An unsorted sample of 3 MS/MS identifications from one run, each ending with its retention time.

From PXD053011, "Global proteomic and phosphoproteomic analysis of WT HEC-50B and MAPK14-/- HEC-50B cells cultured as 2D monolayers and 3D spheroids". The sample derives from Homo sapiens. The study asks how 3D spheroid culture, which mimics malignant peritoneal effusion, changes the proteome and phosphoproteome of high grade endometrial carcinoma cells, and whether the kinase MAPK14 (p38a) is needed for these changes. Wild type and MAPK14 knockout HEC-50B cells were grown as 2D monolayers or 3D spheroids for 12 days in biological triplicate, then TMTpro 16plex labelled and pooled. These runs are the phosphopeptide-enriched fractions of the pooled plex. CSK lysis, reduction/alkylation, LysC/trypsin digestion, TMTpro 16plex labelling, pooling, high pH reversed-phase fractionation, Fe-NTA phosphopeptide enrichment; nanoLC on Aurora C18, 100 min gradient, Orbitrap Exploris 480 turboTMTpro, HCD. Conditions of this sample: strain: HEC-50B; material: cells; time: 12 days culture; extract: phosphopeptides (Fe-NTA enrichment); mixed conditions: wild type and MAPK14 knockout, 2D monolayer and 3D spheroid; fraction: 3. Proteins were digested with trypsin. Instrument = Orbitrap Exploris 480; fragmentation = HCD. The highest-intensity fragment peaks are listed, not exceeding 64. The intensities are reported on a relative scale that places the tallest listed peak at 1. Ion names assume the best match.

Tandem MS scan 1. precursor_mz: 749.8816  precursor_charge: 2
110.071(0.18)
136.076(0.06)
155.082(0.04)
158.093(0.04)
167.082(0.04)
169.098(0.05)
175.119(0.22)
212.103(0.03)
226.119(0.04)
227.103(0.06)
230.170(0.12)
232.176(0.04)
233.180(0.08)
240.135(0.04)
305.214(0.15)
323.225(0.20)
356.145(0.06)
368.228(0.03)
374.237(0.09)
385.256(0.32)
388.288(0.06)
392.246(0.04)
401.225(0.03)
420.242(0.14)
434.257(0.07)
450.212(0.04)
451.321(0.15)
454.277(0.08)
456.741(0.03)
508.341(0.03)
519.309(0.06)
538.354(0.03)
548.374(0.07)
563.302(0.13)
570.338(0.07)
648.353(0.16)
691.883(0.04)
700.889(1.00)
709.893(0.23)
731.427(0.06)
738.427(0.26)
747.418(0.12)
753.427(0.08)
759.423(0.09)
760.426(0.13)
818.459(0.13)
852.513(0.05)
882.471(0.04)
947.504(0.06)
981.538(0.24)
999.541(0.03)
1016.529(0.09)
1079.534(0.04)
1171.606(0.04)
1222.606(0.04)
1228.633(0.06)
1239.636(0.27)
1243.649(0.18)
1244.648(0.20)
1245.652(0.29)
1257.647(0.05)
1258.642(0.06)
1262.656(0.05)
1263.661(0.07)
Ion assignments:
  158.09 y1-NH3
  175.12 y1
  305.21 intact tag
  368.23 y3-NH3
  385.26 y3
  392.25 a1
  420.24 b1
  454.28 y4-H3PO4
  519.31 b2
  648.35 b3
  700.89 prec-H3PO4++
  747.42 b4
  753.43 y7-H3PO4
  818.46 b5
  882.47 y8-H3PO4
  947.50 b6
  981.54 y9-H3PO4
  1016.53 b7-H3PO4
Putative IDs: {"[+304.2071]-DVEVAES[+79.9663]PLR": "very strong"}
RT: 46.0 min

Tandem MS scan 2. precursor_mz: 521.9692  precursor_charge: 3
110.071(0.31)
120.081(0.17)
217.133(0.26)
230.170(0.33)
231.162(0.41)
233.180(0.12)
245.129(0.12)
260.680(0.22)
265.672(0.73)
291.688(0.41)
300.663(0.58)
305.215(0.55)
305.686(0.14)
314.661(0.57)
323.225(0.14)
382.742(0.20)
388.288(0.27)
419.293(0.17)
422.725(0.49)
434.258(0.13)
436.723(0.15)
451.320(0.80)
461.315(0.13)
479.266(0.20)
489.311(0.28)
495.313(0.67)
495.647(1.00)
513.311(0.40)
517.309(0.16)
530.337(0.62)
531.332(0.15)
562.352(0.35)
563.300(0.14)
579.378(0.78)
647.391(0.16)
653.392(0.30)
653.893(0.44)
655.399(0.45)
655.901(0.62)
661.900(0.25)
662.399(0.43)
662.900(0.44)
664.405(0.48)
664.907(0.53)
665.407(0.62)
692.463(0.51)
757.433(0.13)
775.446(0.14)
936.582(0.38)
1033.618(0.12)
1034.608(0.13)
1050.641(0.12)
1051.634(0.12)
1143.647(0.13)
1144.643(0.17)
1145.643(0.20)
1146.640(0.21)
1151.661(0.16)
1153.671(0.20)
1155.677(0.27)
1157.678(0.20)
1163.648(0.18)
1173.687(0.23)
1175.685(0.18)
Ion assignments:
  120.08 immonium F
  231.16 b1++
  265.67 b2-H3PO4++
  305.22 intact tag
  314.66 b2++
  436.72 b4++
  451.32 y1
  461.32 b1
  489.31 prec-H3PO4+++
  530.34 b2-H3PO4
  562.35 y2-NH3
  579.38 y2
  692.46 y3
  936.58 y5
Putative IDs: {"[+304.2071]-RS[+79.9663]PFLQK[+304.2071]": "very strong"}
RT: 46.2 min

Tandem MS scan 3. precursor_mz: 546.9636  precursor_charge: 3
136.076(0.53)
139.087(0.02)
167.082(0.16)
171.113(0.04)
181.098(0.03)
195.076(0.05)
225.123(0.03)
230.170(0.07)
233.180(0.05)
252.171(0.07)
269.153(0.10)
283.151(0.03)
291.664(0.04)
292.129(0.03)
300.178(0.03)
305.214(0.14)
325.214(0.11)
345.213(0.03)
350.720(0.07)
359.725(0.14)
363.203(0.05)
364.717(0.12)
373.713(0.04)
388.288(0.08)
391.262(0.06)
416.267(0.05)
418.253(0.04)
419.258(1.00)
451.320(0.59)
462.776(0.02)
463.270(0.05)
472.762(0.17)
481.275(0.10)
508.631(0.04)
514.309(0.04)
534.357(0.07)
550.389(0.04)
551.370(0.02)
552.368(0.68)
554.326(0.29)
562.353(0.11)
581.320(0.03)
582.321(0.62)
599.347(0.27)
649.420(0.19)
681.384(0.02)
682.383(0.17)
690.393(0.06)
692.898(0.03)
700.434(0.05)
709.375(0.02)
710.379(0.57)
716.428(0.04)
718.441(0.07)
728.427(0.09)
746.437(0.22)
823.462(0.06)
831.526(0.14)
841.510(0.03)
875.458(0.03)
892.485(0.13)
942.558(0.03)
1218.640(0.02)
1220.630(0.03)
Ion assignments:
  136.08 immonium Y
  292.13 int. YQ
  305.21 intact tag
  325.21 y3++
  359.73 y4-H3PO4++
  391.26 a1
  416.27 y5-H3PO4++
  419.26 b1
  451.32 y1
  514.31 prec-H3PO4+++
  534.36 y2-H2O
  552.37 y2
  554.33 a2
  582.32 b2
  649.42 y3
  682.38 a3
  710.38 b3
  718.44 y4-H3PO4
  823.46 b4
  831.53 y5-H3PO4
  892.49 b5-H3PO4
  1220.63 y7
Putative IDs: {"[+304.2071]-NYQLS[+79.9663]PTK[+304.2071]": "very strong"}
RT: 44.8 min